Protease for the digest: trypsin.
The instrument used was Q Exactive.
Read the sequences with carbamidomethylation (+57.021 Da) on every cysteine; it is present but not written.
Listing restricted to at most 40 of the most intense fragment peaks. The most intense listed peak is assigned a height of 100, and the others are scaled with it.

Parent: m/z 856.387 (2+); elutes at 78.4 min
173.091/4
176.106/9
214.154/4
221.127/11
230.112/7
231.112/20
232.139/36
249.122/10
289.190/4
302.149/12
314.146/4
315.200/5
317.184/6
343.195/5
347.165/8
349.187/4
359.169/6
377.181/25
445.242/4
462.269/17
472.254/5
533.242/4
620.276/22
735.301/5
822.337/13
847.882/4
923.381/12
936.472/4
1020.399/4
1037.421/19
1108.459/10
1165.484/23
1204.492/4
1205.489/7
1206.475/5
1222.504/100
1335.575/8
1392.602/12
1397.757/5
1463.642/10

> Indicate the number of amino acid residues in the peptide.
17 residues in total.

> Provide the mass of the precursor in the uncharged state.
Evaluating 2 × (m/z − 1.00728) gives 1710.759 Da.

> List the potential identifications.
FTAGIGGANTSDSWDGR
Est. probability: 0.99
Not ruled out: nothing close

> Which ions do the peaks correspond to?
232.139 is y2; 347.165 is y3; 533.242 is y4; 620.276 is y5; 735.301 is y6; 822.337 is y7; 923.381 is y8; 1037.421 is y9; 1108.459 is y10; 1165.484 is y11; 1222.504 is y12; 1335.575 is y13; 1392.602 is y14; 1463.642 is y15; 249.122 is b2; 377.181 is b4; 1020.399 is y9-NH3; 1204.492 is y12-H2O; 231.112 is b2-H2O; 302.149 is b3-H2O; 359.169 is b4-H2O; 472.254 is b5-H2O; 221.127 is a2; 349.187 is a4; 173.091 is TA internal; 230.112 is TAG internal; 343.195 is TAGI internal

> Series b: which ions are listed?
b2 and b4.